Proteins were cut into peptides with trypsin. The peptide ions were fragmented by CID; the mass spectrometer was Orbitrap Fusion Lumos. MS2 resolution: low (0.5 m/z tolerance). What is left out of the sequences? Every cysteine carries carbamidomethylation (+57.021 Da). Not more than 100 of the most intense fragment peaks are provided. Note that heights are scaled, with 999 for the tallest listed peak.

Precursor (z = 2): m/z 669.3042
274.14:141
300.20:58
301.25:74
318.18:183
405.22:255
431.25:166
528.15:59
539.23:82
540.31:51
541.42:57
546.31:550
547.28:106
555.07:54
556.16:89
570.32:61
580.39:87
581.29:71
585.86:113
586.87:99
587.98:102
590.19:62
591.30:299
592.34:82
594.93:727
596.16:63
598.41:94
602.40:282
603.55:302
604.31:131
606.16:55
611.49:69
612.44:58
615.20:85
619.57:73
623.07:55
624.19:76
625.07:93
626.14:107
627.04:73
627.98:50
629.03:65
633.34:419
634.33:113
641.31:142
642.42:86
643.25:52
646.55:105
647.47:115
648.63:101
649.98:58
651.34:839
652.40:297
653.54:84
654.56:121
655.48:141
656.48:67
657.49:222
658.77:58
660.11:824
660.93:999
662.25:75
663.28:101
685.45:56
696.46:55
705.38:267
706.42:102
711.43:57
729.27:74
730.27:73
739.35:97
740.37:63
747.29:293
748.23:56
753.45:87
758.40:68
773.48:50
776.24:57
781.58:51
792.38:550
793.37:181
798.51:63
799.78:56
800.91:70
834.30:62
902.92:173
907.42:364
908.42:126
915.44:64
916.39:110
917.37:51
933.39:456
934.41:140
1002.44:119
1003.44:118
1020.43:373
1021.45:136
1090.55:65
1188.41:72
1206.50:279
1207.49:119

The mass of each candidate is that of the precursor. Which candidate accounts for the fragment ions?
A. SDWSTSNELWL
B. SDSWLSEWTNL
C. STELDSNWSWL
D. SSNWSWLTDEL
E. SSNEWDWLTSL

STELDSNWSWL, listed as C.

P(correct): 0.99
Ions assigned: 318.18: b3 or y2; 405.22: y3; 431.25: b4; 528.15: b5-H2O; 546.31: b5; 547.28: b5 13C; 591.30: y4; 592.34: y4 13C; 615.20: b6-H2O; 633.34: b6; 634.33: b6 13C; 660.11: parent-H2O++; 705.38: y5; 706.42: y5 13C; 729.27: b7-H2O; 747.29: b7; 748.23: b7 13C; 792.38: y6; 793.37: y6 13C; 907.42: y7; 908.42: y7 13C; 915.44: b8-H2O; 916.39: b8-NH3; 917.37: b8-NH3 13C; 933.39: b8; 934.41: b8 13C; 1002.44: b9-H2O or y8-H2O; 1020.43: y8 or b9; 1188.41: b10-H2O; 1206.50: b10; 1207.49: b10 13C